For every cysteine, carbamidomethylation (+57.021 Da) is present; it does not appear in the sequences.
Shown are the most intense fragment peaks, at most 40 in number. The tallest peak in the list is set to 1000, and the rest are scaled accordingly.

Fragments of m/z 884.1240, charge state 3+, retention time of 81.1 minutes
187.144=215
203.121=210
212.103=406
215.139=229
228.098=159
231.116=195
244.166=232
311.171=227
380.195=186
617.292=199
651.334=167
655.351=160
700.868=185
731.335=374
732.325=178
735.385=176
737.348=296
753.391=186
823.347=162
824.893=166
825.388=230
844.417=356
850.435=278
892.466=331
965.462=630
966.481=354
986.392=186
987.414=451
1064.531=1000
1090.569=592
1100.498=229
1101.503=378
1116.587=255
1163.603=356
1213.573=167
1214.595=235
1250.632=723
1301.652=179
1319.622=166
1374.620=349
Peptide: LTGM[Oxidation]AFRVPTPNVSVVDLTCTLDK 90%
Chemical formula: C115H192N30O37S2; Calculated mass: 2649.3506 Da; Share of listed intensity explained: 55%; Cleavages seen: 11 of 23; Source protein: Glyceraldehyde-3-phosphate dehydrogenase (GAP, D7FSU9); Residues: 270-293; Organism: Ectocarpus siliculosus
Peak annotations: 187.144 a(2) | 212.103 internal PN | 215.139 b(2) | 244.166 a(3) | 311.171 internal PNV | 651.334 b(12)^2 | 700.868 b(13)^2 | 735.385 b(14)-H2O^2 | 737.348 y(6) | 850.435 y(7) | 892.466 b(8) | 965.462 y(8) | 1064.531 y(9) | 1090.569 b(10) | 1116.587 y(20)^2 | 1163.603 y(10) | 1250.632 y(11) | 1301.652 b(12)

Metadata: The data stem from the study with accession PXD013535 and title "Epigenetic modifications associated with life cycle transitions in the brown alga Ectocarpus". The sample analysed here came from Ectocarpus siliculosus. Experimental condition: strain: Ec32; material: histones from isolated nuclei; extract: acid-extracted histones, SDS-PAGE gel band, protease digest. Proteolysis was carried out with trypsin. Mass spectrometer Q Exactive HF-X, fragmentation HCD.